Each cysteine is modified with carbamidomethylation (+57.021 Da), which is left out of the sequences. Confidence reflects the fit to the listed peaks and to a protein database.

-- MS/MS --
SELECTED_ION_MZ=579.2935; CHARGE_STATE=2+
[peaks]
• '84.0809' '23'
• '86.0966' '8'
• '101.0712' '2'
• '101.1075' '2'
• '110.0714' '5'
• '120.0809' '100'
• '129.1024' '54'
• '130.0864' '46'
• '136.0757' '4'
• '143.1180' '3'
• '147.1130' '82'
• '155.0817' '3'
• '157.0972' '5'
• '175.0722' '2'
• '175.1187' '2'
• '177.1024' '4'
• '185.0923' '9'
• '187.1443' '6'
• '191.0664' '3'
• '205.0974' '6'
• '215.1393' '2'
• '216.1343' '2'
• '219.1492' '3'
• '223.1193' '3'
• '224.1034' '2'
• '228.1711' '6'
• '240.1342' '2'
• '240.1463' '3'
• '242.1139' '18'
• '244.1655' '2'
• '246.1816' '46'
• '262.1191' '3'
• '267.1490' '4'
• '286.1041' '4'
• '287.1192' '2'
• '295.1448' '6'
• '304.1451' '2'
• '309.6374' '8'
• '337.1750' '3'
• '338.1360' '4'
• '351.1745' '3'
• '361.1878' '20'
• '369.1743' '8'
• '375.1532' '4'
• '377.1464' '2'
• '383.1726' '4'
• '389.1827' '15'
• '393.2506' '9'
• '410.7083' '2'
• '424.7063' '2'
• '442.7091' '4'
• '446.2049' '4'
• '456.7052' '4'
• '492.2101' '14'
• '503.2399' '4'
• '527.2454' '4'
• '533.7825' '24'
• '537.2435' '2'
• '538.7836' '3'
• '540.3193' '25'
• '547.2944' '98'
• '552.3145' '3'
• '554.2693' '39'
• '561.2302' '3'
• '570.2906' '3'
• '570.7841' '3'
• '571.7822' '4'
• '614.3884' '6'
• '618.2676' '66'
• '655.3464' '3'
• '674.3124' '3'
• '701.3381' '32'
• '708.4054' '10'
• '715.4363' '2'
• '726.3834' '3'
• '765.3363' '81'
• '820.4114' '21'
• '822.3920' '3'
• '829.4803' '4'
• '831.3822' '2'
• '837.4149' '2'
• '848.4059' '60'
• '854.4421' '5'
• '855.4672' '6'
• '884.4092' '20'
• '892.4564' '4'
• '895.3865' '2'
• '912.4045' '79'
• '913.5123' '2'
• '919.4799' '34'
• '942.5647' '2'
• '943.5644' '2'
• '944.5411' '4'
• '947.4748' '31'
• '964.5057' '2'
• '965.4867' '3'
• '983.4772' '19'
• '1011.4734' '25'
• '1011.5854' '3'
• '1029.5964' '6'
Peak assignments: 147.1130 [y1 +K], 246.1816 [y2 +V], 393.2506 [y3 +F], 540.3193 [y4 +F], 655.3464 [y5 +D], 726.3834 [y6 +A], 854.4421 [y7 +Q], 304.1451 [b2 +M(ox)R], 503.2399 [b4 +QA], 618.2676 [b5 +D], 309.6374 [b5++], 765.3363 [b6 +F], 383.1726 [b6++], 912.4045 [b7 +F], 456.7052 [b7++], 1011.4734 [b8 +V], 129.1024 [y1-H2O], 130.0864 [y1-NH3], 228.1711 [y2-H2O], 837.4149 [y7-NH3], 240.1463 [b2-CH4SO], 287.1192 [b2-NH3], 554.2693 [b5-CH4SO], 701.3381 [b6-CH4SO], 848.4059 [b7-CH4SO], 895.3865 [b7-NH3], 947.4748 [b8-CH4SO], 884.4092 [a7], 983.4772 [a8], 547.2944 [p-CH4SO++], 570.2906 [p-H2O++], 570.7841 [p-NH3++], 267.1490 [int(FF-CO)], 295.1448 [int(FF)], 84.0809 [imm K-NH3], 101.0712 [imm Q], 101.1075 [imm K], 120.0809 [imm F]
Call: M(ox)RQADFFVK
Assignment confidence: 99%
Formula: C52H80N14O14S
Calculated monoisotopic mass: 1156.5699 Da
Mass error: +2.2 ppm
Cleavages seen: 7 of 8
Neutral mass: 1156.572 Da

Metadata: Taxonomy: Borreliella burgdorferi. Experimental condition: run type: fraction series; strain: B31-5A4; extract: total proteome, high pH reversed-phase fractionation; fraction: fraction 4.